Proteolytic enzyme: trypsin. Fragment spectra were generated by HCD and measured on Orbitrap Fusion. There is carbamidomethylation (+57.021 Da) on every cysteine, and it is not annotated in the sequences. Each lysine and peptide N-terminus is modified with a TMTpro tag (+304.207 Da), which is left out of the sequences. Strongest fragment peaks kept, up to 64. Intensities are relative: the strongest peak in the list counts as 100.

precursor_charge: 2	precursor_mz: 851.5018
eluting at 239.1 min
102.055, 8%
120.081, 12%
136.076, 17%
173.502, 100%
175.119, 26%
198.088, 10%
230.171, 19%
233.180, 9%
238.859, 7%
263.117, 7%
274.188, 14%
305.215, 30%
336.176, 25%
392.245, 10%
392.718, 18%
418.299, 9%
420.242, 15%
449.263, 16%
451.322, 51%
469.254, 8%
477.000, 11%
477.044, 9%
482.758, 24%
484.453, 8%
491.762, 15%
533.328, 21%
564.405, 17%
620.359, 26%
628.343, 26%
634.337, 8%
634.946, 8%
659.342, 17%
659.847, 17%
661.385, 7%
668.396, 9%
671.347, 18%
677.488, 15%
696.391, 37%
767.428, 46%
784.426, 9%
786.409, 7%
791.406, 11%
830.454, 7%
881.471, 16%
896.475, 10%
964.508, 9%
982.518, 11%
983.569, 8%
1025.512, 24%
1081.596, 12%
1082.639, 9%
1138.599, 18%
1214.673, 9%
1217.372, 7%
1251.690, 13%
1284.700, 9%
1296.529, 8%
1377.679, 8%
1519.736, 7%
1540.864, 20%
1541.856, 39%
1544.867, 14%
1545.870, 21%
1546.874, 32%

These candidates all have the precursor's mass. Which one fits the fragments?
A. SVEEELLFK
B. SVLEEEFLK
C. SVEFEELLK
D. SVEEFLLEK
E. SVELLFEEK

SVEFEELLK, option C. The matched b and y ions number 5 for A, 5 for B, 11 for C, 6 for D and 5 for E.

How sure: firm, 99%
Explained peaks: imm. E (102.055) | imm. F (120.081) | intact tag (305.215) | b1 (392.245) | y1 (451.322) | y2 (564.405) | b3 (620.359) | y3 (677.488) | b4 (767.428) | b5 (896.475) | b6 (1025.512) | y6 (1082.639) | b7 (1138.599) | b8 (1251.690)